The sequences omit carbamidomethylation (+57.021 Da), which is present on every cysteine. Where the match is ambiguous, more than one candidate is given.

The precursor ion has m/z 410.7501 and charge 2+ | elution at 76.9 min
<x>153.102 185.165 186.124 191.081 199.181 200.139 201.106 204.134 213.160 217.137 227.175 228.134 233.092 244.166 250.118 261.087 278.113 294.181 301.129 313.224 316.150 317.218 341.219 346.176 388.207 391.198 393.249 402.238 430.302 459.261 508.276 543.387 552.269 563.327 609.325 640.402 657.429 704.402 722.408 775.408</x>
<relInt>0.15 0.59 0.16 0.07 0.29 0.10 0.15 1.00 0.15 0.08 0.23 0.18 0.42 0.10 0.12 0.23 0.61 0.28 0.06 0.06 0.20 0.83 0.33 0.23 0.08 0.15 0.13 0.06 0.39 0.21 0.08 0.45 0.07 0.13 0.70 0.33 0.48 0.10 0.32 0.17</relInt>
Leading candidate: YNLLIGK
Confidence: high
Not ruled out: n/a
Precursor error: +0.3 ppm; Cleavages seen: 5 of 6; From protein: Isoleucine--tRNA ligase (ileS, O66651); Residues: 83-89; Protein's organism: Aquifex aeolicus; Order taken from the database: G6-K7
Interpreted peaks: y2-H2O (186.124) | int. LL-CO (199.181) | int. NL-CO (200.139) | y2 (204.134) | int. LL (227.175) | int. NL (228.134) | a2 (250.118) | b2-NH3 (261.087) | b2 (278.113) | y3 (317.218) | int. NLL (341.219) | b3 (391.198) | precursor-NH3++ (402.238) | y4 (430.302) | y5 (543.387) | y6-NH3 (640.402) | y6 (657.429)

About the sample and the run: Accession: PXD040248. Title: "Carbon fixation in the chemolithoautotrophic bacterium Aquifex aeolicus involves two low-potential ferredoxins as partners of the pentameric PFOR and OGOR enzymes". Sample from Aquifex aeolicus. The sample: strain: VF5; material: cells; medium: SME mineral medium with thiosulfate under H2/CO2; time: late exponential phase; extract: total protein extract (5% SDS), S-Trap digestion. Digestion protease: trypsin. Spectra were acquired by HCD fragmentation; the instrument was Q Exactive.